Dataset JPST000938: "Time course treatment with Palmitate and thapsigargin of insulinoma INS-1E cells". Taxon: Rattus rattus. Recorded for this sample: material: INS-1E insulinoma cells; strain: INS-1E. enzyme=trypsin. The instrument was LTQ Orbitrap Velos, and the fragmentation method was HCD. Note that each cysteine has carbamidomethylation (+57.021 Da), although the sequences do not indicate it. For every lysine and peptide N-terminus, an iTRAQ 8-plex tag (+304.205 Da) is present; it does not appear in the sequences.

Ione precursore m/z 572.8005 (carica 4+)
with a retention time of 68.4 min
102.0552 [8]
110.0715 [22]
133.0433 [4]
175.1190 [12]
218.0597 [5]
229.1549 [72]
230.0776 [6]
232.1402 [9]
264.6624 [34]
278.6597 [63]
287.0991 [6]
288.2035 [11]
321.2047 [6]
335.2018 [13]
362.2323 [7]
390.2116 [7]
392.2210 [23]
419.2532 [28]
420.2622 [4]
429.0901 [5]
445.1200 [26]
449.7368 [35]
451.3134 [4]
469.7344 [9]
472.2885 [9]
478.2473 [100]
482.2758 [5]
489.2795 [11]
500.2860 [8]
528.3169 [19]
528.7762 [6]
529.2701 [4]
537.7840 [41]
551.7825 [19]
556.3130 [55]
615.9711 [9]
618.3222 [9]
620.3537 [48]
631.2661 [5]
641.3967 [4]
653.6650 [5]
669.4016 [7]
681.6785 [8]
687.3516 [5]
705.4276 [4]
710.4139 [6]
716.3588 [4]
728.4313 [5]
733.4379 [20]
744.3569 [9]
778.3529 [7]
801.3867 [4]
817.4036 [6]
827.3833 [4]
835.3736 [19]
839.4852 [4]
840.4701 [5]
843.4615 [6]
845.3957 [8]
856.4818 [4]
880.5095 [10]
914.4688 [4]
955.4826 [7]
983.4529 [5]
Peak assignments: y2 (229.1549) | y6 (728.4313) | y7 (843.4615) | b1 (362.2323) | b2 (419.2532) | b3 (556.3130) | b3^2 (278.6597) | b4 (669.4016) | b4^2 (335.2018) | b5^2 (392.2210) | b6^2 (449.7368) | b7 (955.4826) | b7^2 (478.2473) | b8^2 (551.7825) | b13^2 (845.3957) | b14^3 (615.9711) | b15^3 (653.6650) | b16^3 (687.3516) | y6-H2O (710.4139) | y14-H2O^2 (801.3867) | b7-NH3^2 (469.7344) | a3 (528.3169) | a4 (641.3967) | int. ND (230.0776) | int. NDG (287.0991) | int. ERLT (500.2860) | immonium E (102.0552) | immonium H (110.0715) | b2+i (420.2622)
Best match: GGHINDGFLTEDERLTPL
P(correct): 99%
Mods: only the fixed ones
Precursor mass error: -1.0 ppm
Bond coverage: 14 of 17
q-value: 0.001
Order not shown by the fragments: L9-E11, P17-L18